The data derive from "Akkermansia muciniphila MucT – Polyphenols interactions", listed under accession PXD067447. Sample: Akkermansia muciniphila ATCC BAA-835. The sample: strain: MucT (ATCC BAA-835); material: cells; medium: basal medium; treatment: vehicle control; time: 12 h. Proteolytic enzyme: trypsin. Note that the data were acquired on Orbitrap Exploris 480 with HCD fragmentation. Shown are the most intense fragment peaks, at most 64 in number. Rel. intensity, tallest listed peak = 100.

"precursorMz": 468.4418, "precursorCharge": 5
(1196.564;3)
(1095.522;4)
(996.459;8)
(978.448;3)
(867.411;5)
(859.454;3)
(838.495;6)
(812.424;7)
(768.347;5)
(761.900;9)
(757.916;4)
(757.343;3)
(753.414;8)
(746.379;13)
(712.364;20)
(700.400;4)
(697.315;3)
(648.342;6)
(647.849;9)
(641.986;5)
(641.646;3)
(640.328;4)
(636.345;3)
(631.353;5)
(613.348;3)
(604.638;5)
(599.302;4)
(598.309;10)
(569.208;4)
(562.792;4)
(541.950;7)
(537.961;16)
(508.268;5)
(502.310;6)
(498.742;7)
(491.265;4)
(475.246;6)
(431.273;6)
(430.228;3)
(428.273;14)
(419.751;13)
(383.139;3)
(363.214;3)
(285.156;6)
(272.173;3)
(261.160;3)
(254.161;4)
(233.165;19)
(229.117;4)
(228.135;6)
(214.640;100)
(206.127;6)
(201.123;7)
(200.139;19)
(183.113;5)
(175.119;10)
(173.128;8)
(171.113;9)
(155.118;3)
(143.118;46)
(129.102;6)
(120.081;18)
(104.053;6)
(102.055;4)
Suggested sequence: GINLEGMTVEVAKHMNADPRR (0.99)
Modified residues: none
Elemental formula: C97H164N32O31S2
Calculated mass: 2337.1682 Da
Explained intensity: 62%
Species: Akkermansia muciniphila
Observed mass: 2337.173 Da
Order not fixed by the main ion series: G1-I2, L4-E5, G6-M7, H14-A17, P19-R20
Ion assignments: 175.12 y1; 428.27 y3; 214.64 y3^2+; 498.74 y8^2+; 562.79 y9^2+; 598.31 y10^2+; 647.85 y11^2+; 712.36 y12^2+; 475.25 y12^3+; 761.90 y13^2+; 508.27 y13^3+; 812.42 y14^2+; 541.95 y14^3+; 604.64 y16^3+; 171.11 b2; 285.16 b3; 599.30 b17^3+; 206.13 y3-NH3^2+; 143.12 a2; 173.13 internal TV-CO; 183.11 internal TV-H2O; 200.14 internal AK; 201.12 internal TV; 228.14 internal IN; 229.12 internal VE; 254.16 internal PR; 102.06 immonium E; 104.05 immonium M